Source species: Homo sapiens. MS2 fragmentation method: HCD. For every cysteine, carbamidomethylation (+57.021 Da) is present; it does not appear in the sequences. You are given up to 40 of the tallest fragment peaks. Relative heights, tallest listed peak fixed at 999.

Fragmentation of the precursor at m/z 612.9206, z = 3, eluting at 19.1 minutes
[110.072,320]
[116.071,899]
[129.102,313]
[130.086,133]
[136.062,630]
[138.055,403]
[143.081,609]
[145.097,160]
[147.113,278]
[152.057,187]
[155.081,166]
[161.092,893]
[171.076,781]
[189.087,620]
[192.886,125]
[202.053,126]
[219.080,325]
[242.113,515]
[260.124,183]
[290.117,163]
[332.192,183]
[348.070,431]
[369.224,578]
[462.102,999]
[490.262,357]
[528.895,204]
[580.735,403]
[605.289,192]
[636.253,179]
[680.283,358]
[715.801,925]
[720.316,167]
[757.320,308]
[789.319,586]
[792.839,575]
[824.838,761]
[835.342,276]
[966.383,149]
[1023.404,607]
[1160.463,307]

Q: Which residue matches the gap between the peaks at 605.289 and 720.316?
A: Observed difference: 115.027. Matching residue: aspartate (D). Residue mass: 115.027.

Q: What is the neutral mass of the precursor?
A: Mass (neutral) 1835.740 Da, computed as (m/z − 1.00728) × 3.

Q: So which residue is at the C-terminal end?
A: K, that is, lysine.

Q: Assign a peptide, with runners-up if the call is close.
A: STAM[Oxidation]AAQHGMDDDGTGQK [0.99]

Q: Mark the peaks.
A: y14^2+ 715.801, a2 161.092, b2-H2O 171.076, y16^2+ 824.838, b2 189.087, internal AA 143.081, y10 1023.404, y15^2+ 789.319, y16-CH4SO^2+ 792.839, b3-H2O 242.113, y11^2+ 580.735, y13^2+ 680.283, y5 490.262, internal AM[Oxidation] 219.080, imm H 110.072, y1-H2O 129.102, y15-CH4SO^2+ 757.320, y11 1160.463, y1 147.113, y8 835.342, y6 605.289, y3 332.192, b3 260.124, y12-NH3^2+ 636.253, y7 720.316, internal AM[Oxidation]A 290.117, y9 966.383, y1-NH3 130.086

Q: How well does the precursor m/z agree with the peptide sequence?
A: The mass error is -0.8 ppm, as the calculated m/z is 612.9211.